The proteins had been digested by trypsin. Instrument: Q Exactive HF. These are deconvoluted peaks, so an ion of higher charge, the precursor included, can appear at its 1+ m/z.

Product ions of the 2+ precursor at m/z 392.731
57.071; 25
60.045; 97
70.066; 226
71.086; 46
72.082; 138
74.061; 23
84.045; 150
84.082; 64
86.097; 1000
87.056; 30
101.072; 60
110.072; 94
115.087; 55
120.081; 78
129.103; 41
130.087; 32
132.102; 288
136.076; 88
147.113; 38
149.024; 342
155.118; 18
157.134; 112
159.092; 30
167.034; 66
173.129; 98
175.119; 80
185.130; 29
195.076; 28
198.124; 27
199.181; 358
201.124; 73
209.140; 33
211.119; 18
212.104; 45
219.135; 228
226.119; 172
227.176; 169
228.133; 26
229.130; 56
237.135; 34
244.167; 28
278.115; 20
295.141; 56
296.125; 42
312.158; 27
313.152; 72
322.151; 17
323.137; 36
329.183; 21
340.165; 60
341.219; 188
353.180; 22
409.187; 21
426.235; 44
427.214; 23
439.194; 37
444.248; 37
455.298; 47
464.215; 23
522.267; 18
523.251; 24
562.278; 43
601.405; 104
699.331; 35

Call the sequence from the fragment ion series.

Precursor m/z 392.731 at 2+ works out to 783.447 Da neutral mass.

The y series goes from the C-terminus, and its starting value is water plus a proton (19.018):
y1 132.102: +113.084 = L/I
y2 219.135: +87.033 = S
y4 444.248: +225.113 = possibly P + Q
From the last y ion up to MH+: 340.21 = a gap that this step does not resolve

b series read N-terminus first; origin at a proton (1.007):
b2 227.176: +226.169 = tentatively L/I + L/I
b3 341.219: +114.043 = N

Result: <226.169>N<225.113>SL, incomplete where a mass is shown. L stands for leucine or isoleucine, which have the same mass.

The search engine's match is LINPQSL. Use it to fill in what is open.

- LI: calculated 226.168, observed 226.169
- PQ: calculated 225.111, observed 225.113
Calculated mass 783.449 Da; observed 783.447 Da.

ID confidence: 85%
Assigned peaks: 60.045 immonium S, 70.066 immonium P, 84.045 immonium Q-17, 86.097 immonium L/I, 87.056 immonium N, 101.072 immonium Q, 132.102 y1, 198.124 int. PQ-28, 199.181 a2, 201.124 y2-18, 212.104 int. NP, 219.135 y2, 226.119 int. PQ, 227.176 b2, 228.133 int. IN, 295.141 int. PQS-18, 313.152 int. PQS, 329.183 y3-18, 340.165 int. NPQ, 341.219 b3, 426.235 y4-18, 444.248 y4